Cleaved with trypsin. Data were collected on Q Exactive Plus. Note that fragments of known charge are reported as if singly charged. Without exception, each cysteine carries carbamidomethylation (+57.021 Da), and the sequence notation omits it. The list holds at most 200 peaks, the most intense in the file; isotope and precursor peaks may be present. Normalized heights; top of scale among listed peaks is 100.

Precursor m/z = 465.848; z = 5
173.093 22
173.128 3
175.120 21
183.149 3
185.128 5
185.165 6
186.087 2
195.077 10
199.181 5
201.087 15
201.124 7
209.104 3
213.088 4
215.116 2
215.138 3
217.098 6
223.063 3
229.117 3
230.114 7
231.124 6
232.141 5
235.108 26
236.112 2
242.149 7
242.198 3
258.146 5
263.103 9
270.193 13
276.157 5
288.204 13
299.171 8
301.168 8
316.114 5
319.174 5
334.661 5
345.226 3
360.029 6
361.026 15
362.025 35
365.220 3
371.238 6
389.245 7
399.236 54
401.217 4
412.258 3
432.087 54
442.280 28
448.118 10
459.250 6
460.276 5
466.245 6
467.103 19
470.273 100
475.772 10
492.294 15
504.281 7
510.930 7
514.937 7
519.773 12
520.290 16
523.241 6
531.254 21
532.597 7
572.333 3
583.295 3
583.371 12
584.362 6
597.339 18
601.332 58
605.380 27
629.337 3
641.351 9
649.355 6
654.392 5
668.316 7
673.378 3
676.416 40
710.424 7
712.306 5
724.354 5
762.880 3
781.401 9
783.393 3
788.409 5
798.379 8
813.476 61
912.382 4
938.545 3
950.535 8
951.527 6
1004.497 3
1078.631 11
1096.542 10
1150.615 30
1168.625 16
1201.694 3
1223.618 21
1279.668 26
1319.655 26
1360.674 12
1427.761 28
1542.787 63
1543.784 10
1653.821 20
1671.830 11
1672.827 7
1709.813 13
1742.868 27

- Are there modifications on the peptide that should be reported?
  None.

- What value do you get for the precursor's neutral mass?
  The neutral mass is 2324.204 Da, from (m/z − 1.00728) × 5.

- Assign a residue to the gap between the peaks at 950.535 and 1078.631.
  That is a gap of 128.096, so it matches lysine (K) (residue mass 128.095).

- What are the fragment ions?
  173.093 internal-EA-CO
175.120 y1
185.128 internal-AL
201.087 internal-EA
209.104 internal-HA
215.116 y2-NH3
217.098 internal-FS-H2O
232.141 y2
235.108 internal-FS
236.112 internal-FS iso1
242.198 a2
263.103 internal-DF
270.193 b2
316.114 internal-AED
345.226 y3
371.238 a3
399.236 b3
442.280 a4
459.250 internal-HHAL
470.273 b4
475.772 y8++
492.294 y4
514.937 y13+++
597.339 y10++
605.380 y5
654.392 b6
676.416 y6
813.476 y7
950.535 y8
1078.631 y9
1427.761 y12
1542.787 y13
1543.784 y13 iso1
1653.821 y14-H2O
1671.830 y14
1672.827 y14 iso1
1742.868 y15

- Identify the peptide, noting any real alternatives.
  RIEALAEDFSDKHHALFLGR (99%)